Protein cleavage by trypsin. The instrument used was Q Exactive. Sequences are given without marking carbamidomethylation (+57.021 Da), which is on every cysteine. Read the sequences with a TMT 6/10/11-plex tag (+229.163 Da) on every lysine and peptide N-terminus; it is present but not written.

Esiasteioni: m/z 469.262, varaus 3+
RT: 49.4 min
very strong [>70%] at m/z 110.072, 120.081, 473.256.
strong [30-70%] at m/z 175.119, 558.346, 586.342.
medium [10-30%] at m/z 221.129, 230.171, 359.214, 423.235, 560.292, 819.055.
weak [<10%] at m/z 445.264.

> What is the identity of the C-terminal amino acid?
Arginine, symbol R.

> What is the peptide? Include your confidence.
1. ENLFLHTFR - 95%

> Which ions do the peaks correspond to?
[(110.07, "imm H"), (120.08, "imm F"), (175.12, "y1"), (230.17, "whole tag"), (359.21, "b1"), (423.24, "y3"), (445.26, "a2"), (473.26, "b2"), (558.35, "a3"), (560.29, "y4"), (586.34, "b3")]

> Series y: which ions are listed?
y1, y3 and y4.

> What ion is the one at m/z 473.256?
The signal at m/z 473.256 is annotated b2: the first 2 residues (EN), charge 1+.

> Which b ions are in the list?
b1, b2 and b3.

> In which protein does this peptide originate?
Zgc:123103 (zgc:123103, Q3B7G2), residues 262 to 270; it is shared, with other genes numbering 2.